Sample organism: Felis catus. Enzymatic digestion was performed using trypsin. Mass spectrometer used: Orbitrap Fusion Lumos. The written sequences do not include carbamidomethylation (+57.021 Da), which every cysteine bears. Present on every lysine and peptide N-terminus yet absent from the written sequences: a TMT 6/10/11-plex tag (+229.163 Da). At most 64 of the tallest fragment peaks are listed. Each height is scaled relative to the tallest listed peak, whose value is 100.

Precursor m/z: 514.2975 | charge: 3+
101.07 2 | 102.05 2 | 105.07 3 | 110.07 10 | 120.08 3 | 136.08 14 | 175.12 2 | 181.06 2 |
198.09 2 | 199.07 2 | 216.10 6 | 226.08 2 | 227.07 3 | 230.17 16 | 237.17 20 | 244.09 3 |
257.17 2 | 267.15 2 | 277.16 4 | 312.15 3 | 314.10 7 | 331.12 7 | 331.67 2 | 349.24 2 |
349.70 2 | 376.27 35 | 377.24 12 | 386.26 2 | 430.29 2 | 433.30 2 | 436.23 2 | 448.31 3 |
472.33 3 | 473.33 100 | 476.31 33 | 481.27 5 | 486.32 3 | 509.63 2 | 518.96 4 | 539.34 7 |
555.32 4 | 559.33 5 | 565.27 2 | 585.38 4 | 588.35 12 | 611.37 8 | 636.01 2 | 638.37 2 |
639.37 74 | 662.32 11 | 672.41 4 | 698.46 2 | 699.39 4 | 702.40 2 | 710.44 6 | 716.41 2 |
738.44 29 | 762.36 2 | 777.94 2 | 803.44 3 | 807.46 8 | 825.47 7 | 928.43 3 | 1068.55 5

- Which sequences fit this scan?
  FVYVSQDPK
Estimated probability: 99%

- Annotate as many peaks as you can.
  101.07 is immonium Q, 120.08 is immonium F, 136.08 is immonium Y, 198.09 is int. SQ-H2O, 216.10 is int. SQ, 230.17 is intact tag, 237.17 is y(2)++, 244.09 is int. QD, 331.12 is int. SQD, 349.24 is a(1), 349.70 is y(4)-H2O++, 376.27 is y(1), 377.24 is b(1), 448.31 is a(2), 473.33 is y(2), 476.31 is b(2), 588.35 is y(3), 611.37 is a(3), 639.37 is b(3), 699.39 is y(4)-NH3, 710.44 is a(4), 716.41 is y(4), 738.44 is b(4), 803.44 is y(5), 807.46 is b(5)-H2O, 825.47 is b(5), 1068.55 is b(7)

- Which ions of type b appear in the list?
  b1, b2, b3, b4, b5 and b7.

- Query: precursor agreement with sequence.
  The calculated m/z comes out at 514.2974, for an error of +0.3 ppm.

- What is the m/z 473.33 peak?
  Peak at m/z 473.33, assigned y(2): the last 2 residues (PK), charge 1+.